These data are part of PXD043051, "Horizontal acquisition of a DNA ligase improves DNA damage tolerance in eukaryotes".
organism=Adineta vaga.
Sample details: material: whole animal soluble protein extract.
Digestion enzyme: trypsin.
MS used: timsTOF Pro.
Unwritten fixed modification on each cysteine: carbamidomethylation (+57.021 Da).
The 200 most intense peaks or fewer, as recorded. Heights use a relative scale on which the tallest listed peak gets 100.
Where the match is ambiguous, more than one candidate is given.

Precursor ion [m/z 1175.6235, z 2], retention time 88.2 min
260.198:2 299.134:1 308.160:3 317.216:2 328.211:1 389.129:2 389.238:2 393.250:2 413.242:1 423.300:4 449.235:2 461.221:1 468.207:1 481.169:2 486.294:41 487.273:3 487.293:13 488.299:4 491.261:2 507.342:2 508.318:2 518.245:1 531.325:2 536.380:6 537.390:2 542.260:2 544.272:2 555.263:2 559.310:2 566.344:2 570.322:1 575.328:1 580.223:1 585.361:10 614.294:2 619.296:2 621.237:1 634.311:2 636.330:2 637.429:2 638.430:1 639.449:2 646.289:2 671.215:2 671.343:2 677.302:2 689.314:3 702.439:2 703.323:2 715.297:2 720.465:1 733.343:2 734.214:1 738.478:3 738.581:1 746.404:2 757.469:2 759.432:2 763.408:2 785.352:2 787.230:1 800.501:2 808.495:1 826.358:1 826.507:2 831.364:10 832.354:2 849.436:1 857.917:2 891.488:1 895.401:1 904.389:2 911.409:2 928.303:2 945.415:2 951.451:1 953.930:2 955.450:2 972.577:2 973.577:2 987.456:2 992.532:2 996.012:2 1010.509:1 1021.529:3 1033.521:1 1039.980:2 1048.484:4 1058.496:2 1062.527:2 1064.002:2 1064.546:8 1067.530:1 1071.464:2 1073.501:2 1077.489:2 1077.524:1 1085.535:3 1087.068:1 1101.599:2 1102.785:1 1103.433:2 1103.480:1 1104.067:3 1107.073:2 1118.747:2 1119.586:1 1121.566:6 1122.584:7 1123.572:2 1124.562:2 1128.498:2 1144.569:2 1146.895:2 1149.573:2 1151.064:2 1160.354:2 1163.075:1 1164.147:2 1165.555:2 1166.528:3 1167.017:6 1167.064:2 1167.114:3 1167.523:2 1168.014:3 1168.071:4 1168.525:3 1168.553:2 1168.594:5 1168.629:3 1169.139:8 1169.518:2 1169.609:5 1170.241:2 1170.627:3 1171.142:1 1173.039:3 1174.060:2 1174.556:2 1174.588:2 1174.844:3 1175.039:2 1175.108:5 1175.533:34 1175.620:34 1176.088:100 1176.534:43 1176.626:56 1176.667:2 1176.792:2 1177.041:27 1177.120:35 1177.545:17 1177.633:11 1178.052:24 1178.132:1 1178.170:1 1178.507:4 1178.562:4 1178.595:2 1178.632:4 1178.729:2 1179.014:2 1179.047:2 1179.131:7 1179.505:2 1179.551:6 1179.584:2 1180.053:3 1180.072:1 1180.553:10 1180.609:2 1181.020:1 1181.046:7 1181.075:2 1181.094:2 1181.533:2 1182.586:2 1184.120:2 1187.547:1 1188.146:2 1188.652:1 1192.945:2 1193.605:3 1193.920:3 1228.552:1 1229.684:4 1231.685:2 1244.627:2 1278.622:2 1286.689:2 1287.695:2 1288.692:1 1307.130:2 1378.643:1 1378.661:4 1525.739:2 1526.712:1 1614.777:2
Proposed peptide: LPVILTTSFEQGPN[Ammonia-loss]GPMVPELK [possible, 50%]; else LPVILTTSFEQGPN[Ammonia-loss]GPMVPEIK [unlikely, 20%]
Neutral mass: 2349.232 Da
Explained peaks for the first candidate:
mz,ion
260.20,y2
389.24,y3
423.30,b4
486.29,y4
487.29,y4 iso1
488.30,y4 iso2
536.38,b5
585.36,y5
637.43,b6
638.43,b6 iso1
720.47,b7-H2O
738.48,b7
972.58,b9
973.58,b9 iso1
1064.55,y10
1121.57,y11
1167.11,prec-NH3++
1175.62,prec++
1229.68,b11
1286.69,b12
1287.70,b12 iso1
1288.69,b12 iso2
1378.66,y13
1525.74,y14